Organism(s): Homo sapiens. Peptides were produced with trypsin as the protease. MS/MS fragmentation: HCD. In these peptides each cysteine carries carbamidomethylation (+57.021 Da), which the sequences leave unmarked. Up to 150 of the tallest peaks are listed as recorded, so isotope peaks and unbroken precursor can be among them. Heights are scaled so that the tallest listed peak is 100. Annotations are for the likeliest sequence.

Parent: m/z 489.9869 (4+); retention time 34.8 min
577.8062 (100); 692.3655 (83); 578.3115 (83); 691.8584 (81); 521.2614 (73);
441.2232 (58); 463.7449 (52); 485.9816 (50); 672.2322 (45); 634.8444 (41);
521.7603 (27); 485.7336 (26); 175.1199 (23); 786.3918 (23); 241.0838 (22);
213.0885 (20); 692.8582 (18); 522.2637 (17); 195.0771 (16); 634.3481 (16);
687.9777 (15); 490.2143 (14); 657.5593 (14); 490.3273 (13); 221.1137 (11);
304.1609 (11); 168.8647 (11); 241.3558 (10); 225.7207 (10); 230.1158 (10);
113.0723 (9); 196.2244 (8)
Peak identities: 175.12 is y1 +R, 304.16 is y2 +E, 441.22 is y3 +H, 221.11 is y3^2, 463.74 is y7^2, 521.26 is y8^2 +N[+0.9840], 577.81 is y9^2 +I, 634.35 is y10^2 +L, 691.86 is y11^2 +D, 241.08 is b2-NH3, 672.23 is b6-H2O, 230.12 is a2, 485.73 is precursor-NH3^4, 485.98 is precursor-NH3^4 iso1, 521.76 is y8^2 iso1, 522.26 is y8^2 iso2, 578.31 is y9^2 iso1, 692.37 is y11^2 iso1
Best match: QEEGMDLIN[+0.9840]RETVHER
How sure: 99%
Calculated monoisotopic mass: 1955.9007 Da
Precursor error: +9.1 ppm
Share of listed intensity explained: 78%
Bond coverage: 8 of 15
Species: Homo sapiens
Neutral mass: 1955.918 Da
Residues the ladder does not order: Q1-M5, R10-V13